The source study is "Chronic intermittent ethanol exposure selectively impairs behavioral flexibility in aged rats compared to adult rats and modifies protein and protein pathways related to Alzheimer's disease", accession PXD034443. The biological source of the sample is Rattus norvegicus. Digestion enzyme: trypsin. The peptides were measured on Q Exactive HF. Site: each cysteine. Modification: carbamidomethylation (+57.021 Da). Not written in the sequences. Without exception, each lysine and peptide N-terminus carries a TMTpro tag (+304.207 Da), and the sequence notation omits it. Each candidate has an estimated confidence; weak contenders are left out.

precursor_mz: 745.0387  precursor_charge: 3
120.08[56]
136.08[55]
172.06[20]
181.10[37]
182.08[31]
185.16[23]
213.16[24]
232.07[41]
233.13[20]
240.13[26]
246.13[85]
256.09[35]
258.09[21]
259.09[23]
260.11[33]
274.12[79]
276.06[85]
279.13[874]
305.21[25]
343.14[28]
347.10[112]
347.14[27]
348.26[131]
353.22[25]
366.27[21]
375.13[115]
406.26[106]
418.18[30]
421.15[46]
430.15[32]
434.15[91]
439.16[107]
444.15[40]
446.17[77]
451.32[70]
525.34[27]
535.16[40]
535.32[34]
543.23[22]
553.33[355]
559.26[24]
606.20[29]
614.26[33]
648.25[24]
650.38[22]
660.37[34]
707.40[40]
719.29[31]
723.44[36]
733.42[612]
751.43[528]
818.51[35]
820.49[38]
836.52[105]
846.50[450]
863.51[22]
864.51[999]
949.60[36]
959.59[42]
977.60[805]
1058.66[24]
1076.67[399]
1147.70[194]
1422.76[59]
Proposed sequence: TFPTLLVACDVCLCPY
How sure: firm
Matched intensity: 88%
Cleavages seen: 12 of 15
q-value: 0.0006
Precursor neutral mass: 2232.094 Da
Order not fixed by the main ion series: C9-D10, V11-L13
Peak identities: immonium F 120.08; immonium Y 136.08; y1 182.08; int LV-CO 185.16; int LV 213.16; int AC 232.07; int CL-CO 246.13; int CP 258.09; int VC 260.11; int CL 274.12; int CD 276.06; y2 279.13; cleaved tag 305.21; int ACD 347.10; int CDV 375.13; b1 406.26; y3-H2O 421.15; int CLC 434.15; y3 439.16; int VACD 446.17; a2 525.34; int CDVC 535.16; b2-H2O 535.32; b2 553.33; b3 650.38; a4 723.44; b4-H2O 733.42; b4 751.43; a5 836.52; b5-H2O 846.50; b5 864.51; a6 949.60; b6-H2O 959.59; b6 977.60; b7-H2O 1058.66; b7 1076.67; b8 1147.70; b10 1422.76